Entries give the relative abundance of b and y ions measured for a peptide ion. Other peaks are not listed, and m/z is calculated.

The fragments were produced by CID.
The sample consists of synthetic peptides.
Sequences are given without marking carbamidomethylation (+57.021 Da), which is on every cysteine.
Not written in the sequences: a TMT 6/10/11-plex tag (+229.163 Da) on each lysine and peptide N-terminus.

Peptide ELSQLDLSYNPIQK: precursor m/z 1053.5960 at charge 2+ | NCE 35
-----
359.213 <1000> = b1
376.276 <3000> = y1
472.297 <1000> = b2
504.334 <1600> = y2
559.329 <1400> = b3
617.418 <400> = y3
687.387 <2500> = b4
714.471 <5801> = y4
774.435 <700> = y11++
800.472 <2300> = b5
817.951 <600> = y12++
828.514 <3101> = y5
874.493 <200> = y13++
915.498 <10000> = b6
991.577 <2600> = y6
1028.583 <3101> = b7
1078.609 <3401> = y7
1115.615 <1801> = b8
1191.693 <6099> = y8
1278.678 <700> = b9
1306.720 <3401> = y9
1392.721 <3899> = b10
1419.804 <2000> = y10
1489.774 <400> = b11
1547.863 <800> = y11
1602.858 <700> = b12
1634.895 <1000> = y12
1730.916 <1500> = b13
1747.979 <700> = y13
-----

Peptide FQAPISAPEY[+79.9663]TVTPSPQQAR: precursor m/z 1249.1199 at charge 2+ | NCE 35
-----
374.215 <100> = y3
377.239 <700> = b1
502.273 <100> = y4
505.297 <4800> = b2
576.334 <6299> = b3
599.326 <2300> = y5
673.387 <800> = b4
686.358 <400> = y6
777.353 <100> = y13++
783.411 <10000> = y7
786.471 <3799> = b5
812.872 <200> = y14++
856.388 <700> = y15++
873.503 <3501> = b6
884.458 <4800> = y8
912.930 <200> = y16++
944.540 <6401> = b7
961.456 <200> = y17++
983.527 <1200> = y9
1041.593 <100> = b8
1061.004 <200> = y19++
1084.575 <1600> = y10
1170.636 <1300> = b9
1327.604 <1200> = y11
1413.665 <700> = b10
1456.647 <600> = y12
1514.713 <700> = b11
1553.700 <8398> = y13
1613.781 <2200> = b12
1624.737 <2100> = y14
1711.769 <3201> = y15
1714.829 <1400> = b13
1811.882 <200> = b14
1824.853 <1200> = y16
1921.906 <4800> = y17
1992.943 <1000> = y18
-----

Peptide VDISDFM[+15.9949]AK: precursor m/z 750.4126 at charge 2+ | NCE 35
-----
329.239 <1899> = b1
376.276 <1899> = y1
444.266 <9800> = b2
447.313 <1300> = y2
472.241 <200> = y6++
528.784 <200> = y7++
557.350 <2200> = b3
586.297 <800> = y8++
594.348 <900> = y3
644.382 <2100> = b4
759.409 <10000> = b5
856.444 <600> = y5
906.477 <1000> = b6
943.476 <1899> = y6
1053.512 <700> = b7
1056.560 <4099> = y7
1124.550 <700> = b8
1171.587 <1801> = y8
-----

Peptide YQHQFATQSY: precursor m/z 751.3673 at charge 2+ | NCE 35
-----
269.113 <100> = y2
393.234 <300> = b1
397.172 <500> = y3
467.243 <2500> = b5++
498.219 <800> = y4
502.761 <5000> = b6++
521.292 <1000> = b2
553.285 <2400> = b7++
555.254 <100> = y9++
569.257 <500> = y5
617.314 <10000> = b8++
658.351 <2800> = b3
660.830 <8198> = b9++
716.325 <1300> = y6
786.410 <3799> = b4
844.384 <600> = y7
933.478 <3799> = b5
981.442 <500> = y8
1004.515 <5498> = b6
1105.563 <2300> = b7
-----

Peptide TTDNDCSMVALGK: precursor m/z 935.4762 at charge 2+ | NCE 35
-----
331.218 <800> = b1
376.276 <1899> = y1
432.266 <800> = b2
433.297 <5098> = y2
546.381 <3799> = y3
547.292 <9902> = b3
617.418 <5898> = y4
661.335 <1000> = b4
662.334 <300> = y10++
716.487 <2300> = y5
776.362 <10000> = b5
847.527 <1500> = y6
1023.425 <1000> = b7
1094.590 <8599> = y8
1154.466 <2000> = b8
1209.617 <1200> = y9
1253.534 <4099> = b9
1323.660 <8901> = y10
1324.571 <7100> = b10
1437.655 <3899> = b11
1438.687 <2200> = y11
1494.677 <1300> = b12
1539.734 <1100> = y12
-----

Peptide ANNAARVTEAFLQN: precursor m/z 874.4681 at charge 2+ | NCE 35
-----
301.207 <100> = b1
374.203 <100> = y3
415.250 <100> = b2
514.296 <100> = b8++
529.293 <200> = b3
578.817 <1300> = b9++
600.330 <400> = b4
614.336 <1300> = b10++
671.367 <200> = b5
687.870 <2400> = b11++
744.412 <3899> = b12++
808.441 <10000> = b13++
827.469 <300> = b6
926.537 <300> = b7
1027.585 <300> = b8
1077.569 <200> = y9
1148.606 <100> = y10
1156.627 <700> = b9
1219.643 <100> = y11
1227.664 <700> = b10
1333.686 <100> = y12
1374.733 <800> = b11
1447.729 <200> = y13
1487.817 <700> = b12
-----